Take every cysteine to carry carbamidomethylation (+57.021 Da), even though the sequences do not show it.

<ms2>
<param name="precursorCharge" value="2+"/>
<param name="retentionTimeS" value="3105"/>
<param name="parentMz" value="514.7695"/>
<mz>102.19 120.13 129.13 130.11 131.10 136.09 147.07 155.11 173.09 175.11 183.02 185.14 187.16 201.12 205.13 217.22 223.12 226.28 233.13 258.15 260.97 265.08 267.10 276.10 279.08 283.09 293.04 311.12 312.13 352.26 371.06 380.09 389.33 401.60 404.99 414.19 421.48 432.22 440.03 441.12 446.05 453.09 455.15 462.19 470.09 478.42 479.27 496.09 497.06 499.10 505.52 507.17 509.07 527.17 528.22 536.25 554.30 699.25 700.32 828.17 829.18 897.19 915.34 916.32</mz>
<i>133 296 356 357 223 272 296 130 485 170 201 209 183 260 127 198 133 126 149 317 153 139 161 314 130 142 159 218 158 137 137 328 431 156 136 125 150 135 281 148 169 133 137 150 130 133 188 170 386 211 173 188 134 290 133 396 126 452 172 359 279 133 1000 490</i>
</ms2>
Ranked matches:
- ISEYFIEK - 99%
Mods: none
Monoisotopic mass: 1027.5226 Da
Intensity explained: 40%
Bond coverage: 7 of 7
Species: Plasmodium berghei
Order not shown by the fragments: none
Ions assigned:
915.34 y7+
916.32 y7+ isotope
173.09 a2+
699.25 y5+
389.33 y3+
536.25 y4+
828.17 y6+
129.13 y1-H2O+
276.10 y2+
120.13 imm. F
147.07 y1+
136.09 imm. Y
201.12 b2+
183.02 b2-H2O+
700.32 y5+ isotope

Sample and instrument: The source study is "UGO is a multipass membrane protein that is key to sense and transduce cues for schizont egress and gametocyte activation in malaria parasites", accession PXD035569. Sample: Plasmodium berghei ANKA. Co-immunoprecipitation from purified gametocytes, on-bead trypsin digestion; nanoLC (Easy nLC1200) ESI-MS/MS on Orbitrap Fusion Lumos, data-dependent acquisition, MS1 at 120000 resolution, 3 s cycle. The proteins underwent trypsin digestion. The measurements were made on Orbitrap Fusion Lumos. Fragment m/z values are accurate only to about 0.5.